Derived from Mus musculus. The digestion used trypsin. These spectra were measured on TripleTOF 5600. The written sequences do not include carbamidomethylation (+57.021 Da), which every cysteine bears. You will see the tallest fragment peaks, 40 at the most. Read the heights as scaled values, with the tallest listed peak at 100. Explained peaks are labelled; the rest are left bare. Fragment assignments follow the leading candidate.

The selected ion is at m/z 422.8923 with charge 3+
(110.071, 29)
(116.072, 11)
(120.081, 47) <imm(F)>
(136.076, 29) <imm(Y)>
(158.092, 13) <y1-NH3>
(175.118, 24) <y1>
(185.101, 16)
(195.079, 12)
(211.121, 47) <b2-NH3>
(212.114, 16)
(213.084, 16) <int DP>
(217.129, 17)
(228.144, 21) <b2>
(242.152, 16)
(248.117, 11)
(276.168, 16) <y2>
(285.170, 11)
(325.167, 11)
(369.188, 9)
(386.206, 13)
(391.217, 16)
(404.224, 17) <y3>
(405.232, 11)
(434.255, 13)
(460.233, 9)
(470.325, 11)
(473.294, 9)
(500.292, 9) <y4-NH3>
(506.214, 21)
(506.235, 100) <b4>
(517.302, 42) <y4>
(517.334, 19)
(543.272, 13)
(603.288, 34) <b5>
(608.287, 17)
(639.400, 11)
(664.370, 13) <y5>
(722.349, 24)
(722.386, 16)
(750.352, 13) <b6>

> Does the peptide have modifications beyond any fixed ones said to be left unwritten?
No modification to report.

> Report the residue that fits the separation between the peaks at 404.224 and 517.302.
That is a gap of 113.078, so it matches leucine or isoleucine (L/I) (residue mass 113.084).

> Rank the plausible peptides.
1. ARYDPFLQTR	99%

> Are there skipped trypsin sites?
Yes; the enzyme missed 1, after R2.

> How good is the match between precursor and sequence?
The error is +2.7 ppm relative to the theoretical m/z of 422.8912.

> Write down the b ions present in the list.
b2, b4, b5 and b6.